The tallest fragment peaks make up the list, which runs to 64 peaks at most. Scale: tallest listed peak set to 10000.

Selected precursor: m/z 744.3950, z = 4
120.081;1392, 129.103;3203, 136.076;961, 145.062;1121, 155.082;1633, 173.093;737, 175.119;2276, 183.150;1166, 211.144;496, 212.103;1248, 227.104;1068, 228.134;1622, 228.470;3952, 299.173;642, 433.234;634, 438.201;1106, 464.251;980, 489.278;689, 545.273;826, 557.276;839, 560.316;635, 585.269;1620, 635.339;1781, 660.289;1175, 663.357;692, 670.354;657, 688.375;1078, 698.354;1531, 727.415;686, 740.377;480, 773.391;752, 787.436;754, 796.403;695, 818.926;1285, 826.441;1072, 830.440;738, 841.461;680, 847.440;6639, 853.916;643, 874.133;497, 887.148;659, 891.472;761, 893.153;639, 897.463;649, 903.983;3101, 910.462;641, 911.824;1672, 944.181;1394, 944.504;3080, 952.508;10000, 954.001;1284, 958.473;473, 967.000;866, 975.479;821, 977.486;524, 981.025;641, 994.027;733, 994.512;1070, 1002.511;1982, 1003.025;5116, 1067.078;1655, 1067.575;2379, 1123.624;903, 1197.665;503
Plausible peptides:
  GSPGGPEFLKTPLGGSFLVYESFLYRR: strong
PTMs: none | Elemental formula: C140H208N34O38 | Theoretical neutral mass: 2973.5389 Da | Intensity explained: 59% | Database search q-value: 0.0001 | Protein match: FLYWCH-type zinc finger-containing protein 1 (FLYWCH1, Q4VC44) | Position in protein: 502-528 | Organism: Homo sapiens
Peak assignments:
- y16(2+), 952.508
- y14(2+), 847.440
- b20(2+), 1003.025
- y15(2+), 903.983
- y18(2+) 13C, 1067.575
- y1, 175.119
- y16(3+), 635.339
- y24(3+), 911.824
- y18(2+), 1067.078
- PG internal, 155.082
- LGG internal, 228.134
- PGGPEF internal, 585.269
- y25(3+), 944.181
- imm(F), 120.081
- y13(2+), 818.926
- PGG internal, 212.103
- PL-CO internal, 183.150
- b2, 145.062
- PGGPE internal, 438.201
- b20-NH3(2+), 994.512
- PE internal, 227.104
- imm(Y), 136.076
- y19(2+), 1123.624
- b20-H2O(2+), 994.027
- y6, 841.461
- PL internal, 211.144

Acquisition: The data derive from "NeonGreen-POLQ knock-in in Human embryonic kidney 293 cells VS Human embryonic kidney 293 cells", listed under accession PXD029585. The sample comes from Homo sapiens. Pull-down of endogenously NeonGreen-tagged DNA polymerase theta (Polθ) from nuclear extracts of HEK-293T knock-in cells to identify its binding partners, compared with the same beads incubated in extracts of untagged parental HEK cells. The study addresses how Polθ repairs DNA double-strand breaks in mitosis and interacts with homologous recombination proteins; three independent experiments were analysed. The protein sample was treated with trypsin for digestion. The mass spectrometer used was Orbitrap Exploris 480, with HCD as the fragmentation method.